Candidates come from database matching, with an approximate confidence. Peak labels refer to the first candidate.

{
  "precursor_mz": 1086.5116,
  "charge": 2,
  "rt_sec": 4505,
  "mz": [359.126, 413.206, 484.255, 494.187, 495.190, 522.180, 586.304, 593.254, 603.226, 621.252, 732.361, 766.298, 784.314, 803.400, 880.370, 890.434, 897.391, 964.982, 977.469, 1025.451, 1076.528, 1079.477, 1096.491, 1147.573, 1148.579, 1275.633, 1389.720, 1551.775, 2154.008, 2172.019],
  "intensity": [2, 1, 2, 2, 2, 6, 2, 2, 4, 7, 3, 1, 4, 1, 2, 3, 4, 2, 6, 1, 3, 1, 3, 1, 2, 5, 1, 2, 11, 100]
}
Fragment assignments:
prec	2172.019
b5	621.252
b4	522.180
y9	977.469
y12	1275.633
b6	784.314
b7	897.391
y10	1076.528
y6	732.361
y8	890.434
b9	1096.491
b7-NH3	880.370
y4	484.255
y14	1551.775
b3	359.126
y11 isotope	1148.579
a5	593.254
a4	494.187
y3	413.206
y11	1147.573
y7	803.400
b6-H2O	766.298
b8	1025.451
b9-NH3	1079.477
Hits:
1. EDNYVYLQAVSSAFTAHEK (prob. 99%)
Mods: none; Calculated mass: 2171.0171 Da; Bond coverage: 13 of 18; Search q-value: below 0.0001; Precursor neutral mass: 2171.009 Da

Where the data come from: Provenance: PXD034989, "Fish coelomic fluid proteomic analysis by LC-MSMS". The enzyme used for digestion was trypsin. Tandem mass spectra were obtained on timsTOF Pro.